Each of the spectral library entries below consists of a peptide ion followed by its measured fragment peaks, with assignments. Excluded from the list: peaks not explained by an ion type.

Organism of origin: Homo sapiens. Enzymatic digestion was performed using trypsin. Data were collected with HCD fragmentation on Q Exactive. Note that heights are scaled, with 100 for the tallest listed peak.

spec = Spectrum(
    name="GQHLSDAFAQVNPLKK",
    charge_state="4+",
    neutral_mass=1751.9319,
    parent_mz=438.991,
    peaks={183.113: (15, "int LS-H2O"), 191.118: (34, "int AF-CO"), 200.103: (47, "int AQ"), 201.123: (24, "int LS"), 211.144: (17, "int PL"), 219.113: (22, "int AF"), 251.150: (12, "int HL"), 257.197: (14, "y(2)-H2O"), 275.208: (31, "y(2)"), 305.136: (16, "b(3)-H2O"), 323.147: (32, "b(3)"), 339.239: (29, "int PLK"), 405.252: (52, "y(7)-NH3(2+)"), 413.762: (15, "y(7)(2+)"), 436.231: (14, "b(4)"), 449.280: (69, "y(8)(2+)"), 453.213: (13, "int HLSD"), 485.345: (88, "y(4)"), 522.813: (26, "y(9)(2+)"), 582.364: (7, "y(5)-NH3"), 599.391: (47, "y(5)"), 620.277: (12, "b(6)-H2O"), 638.284: (42, "b(6)"), 681.328: (12, "a(7)"), 691.320: (15, "b(7)-H2O"), 698.456: (85, "y(6)"), 709.326: (100, "b(7)"), 809.484: (20, "y(7)-NH3"), 826.514: (22, "y(7)"), 856.399: (20, "b(8)"), 897.549: (16, "y(8)"), 927.436: (14, "b(9)")}
)
Assignment confidence: 0.99

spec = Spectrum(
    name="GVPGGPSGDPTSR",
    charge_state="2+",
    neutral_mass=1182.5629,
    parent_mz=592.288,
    peaks={212.104: (5, "int PGG"), 226.156: (4, "a(3)"), 437.207: (7, "y(9)(2+)"), 460.253: (27, "y(4)"), 505.237: (4, "y(11)-H2O(2+)"), 514.244: (100, "y(11)(2+)"), 632.298: (5, "y(6)"), 719.335: (6, "y(7)"), 816.380: (10, "y(8)"), 873.413: (9, "y(9)"), 930.431: (15, "y(10)"), 1027.487: (9, "y(11)")}
)
Assignment confidence: 0.99

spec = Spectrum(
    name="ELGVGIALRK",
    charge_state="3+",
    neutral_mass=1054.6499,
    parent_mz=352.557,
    peaks={214.119: (12, "int GVG"), 215.139: (18, "a(2)"), 225.123: (15, "b(2)-H2O"), 242.151: (5, "int GIA"), 244.169: (12, "y(4)(2+)"), 300.713: (3, "y(5)(2+)"), 303.215: (4, "y(2)"), 329.225: (43, "y(6)(2+)"), 378.760: (9, "y(7)(2+)"), 407.270: (40, "y(8)(2+)"), 416.300: (20, "y(3)"), 487.336: (100, "y(4)"), 600.422: (11, "y(5)"), 657.440: (79, "y(6)")}
)
Assignment confidence: 0.99